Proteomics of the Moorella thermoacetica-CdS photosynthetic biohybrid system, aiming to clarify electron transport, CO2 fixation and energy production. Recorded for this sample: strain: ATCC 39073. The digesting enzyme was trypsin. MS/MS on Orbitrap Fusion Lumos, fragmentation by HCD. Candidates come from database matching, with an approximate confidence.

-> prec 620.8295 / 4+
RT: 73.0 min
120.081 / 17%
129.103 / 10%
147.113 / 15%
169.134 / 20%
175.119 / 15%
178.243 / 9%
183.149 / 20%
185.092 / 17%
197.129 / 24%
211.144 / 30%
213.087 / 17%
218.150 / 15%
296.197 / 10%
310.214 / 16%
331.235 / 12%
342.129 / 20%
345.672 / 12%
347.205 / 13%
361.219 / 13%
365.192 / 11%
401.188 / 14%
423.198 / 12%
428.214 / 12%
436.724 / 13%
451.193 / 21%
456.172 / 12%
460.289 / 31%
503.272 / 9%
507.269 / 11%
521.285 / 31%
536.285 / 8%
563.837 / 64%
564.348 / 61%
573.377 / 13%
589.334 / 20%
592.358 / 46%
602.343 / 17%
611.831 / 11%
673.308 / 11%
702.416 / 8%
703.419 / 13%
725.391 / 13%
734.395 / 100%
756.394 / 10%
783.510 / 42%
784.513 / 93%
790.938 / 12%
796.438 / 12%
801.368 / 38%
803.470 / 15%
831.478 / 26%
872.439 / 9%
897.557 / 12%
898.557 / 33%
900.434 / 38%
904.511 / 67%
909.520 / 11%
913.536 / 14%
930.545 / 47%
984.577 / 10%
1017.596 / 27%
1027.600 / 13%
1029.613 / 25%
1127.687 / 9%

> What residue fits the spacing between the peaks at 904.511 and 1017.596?
The peaks are 113.085 apart, matching leucine or isoleucine (L/I) with residue mass 113.084.

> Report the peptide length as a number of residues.
Length: 21 residues.

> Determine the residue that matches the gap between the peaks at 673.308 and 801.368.
The difference is 128.060, which corresponds to glutamine (Q), residue mass 128.059.

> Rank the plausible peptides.
FPHYQQVIPTDHITTIEIATR 99%

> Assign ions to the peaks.
175.119 = y1 +R; 347.205 = y3 +AT; 460.289 = y4 +I; 589.334 = y5 +E; 702.416 = y6 +I; 803.470 = y7 +T; 904.511 = y8 +T; 1017.596 = y9 +I; 734.395 = y13²⁺; 790.938 = y14²⁺ +I; 673.308 = b5; 801.368 = b6 +Q; 401.188 = b6²⁺; 900.434 = b7 +V; 507.269 = b8²⁺ +I; 725.391 = y13-H2O²⁺; 872.439 = a7; 451.193 = internal PTDH; 120.081 = immonium F
Probably co-isolated: LPVVQQMILAK (2+), giving 147.113 = y1; 211.144 = b2; 218.150 = y2; 310.214 = b3; 331.235 = y3; 703.419 = y6; 796.438 = b7; 831.478 = y7; 909.520 = b8; 930.545 = y8; 1029.613 = y9